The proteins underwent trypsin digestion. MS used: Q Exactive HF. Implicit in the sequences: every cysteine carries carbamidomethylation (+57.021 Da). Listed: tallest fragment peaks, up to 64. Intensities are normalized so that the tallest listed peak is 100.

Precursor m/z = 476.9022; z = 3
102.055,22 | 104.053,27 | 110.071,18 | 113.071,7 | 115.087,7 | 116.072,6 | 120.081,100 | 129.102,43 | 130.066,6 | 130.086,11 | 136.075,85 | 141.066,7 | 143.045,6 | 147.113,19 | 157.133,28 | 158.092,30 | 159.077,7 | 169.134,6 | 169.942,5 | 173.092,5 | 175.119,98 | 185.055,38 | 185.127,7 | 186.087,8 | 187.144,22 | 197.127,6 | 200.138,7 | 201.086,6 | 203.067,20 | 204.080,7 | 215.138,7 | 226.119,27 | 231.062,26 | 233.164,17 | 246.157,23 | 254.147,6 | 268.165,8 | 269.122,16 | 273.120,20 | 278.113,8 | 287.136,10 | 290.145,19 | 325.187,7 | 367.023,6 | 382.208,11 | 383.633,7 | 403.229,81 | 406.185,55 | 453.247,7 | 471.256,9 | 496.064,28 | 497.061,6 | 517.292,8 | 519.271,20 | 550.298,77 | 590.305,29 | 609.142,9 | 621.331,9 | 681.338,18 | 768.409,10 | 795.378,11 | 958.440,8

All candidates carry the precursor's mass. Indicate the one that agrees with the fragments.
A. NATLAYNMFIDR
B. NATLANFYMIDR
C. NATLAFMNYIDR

The answer is A. Count the b and y ions that match: 10 for A, 7 for B and 8 for C.

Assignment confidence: almost certain
Peak assignments: 104.053 (M immonium) | 120.081 (F immonium) | 136.075 (Y immonium) | 157.133 (internal-LA-CO) | 158.092 (a2) | 173.092 (internal-AT) | 175.119 (y1) | 185.127 (internal-LA) | 186.087 (b2) | 187.144 (internal-TL-CO) | 197.127 (internal-TL-H2O) | 215.138 (internal-TL) | 269.122 (b3-H2O) | 273.120 (y2-NH3) | 278.113 (internal-YN) | 287.136 (b3) | 290.145 (y2) | 382.208 (b4-H2O) | 403.229 (y3) | 453.247 (b5-H2O) | 471.256 (b5) | 550.298 (y4) | 681.338 (y5) | 795.378 (y6) | 958.440 (y7)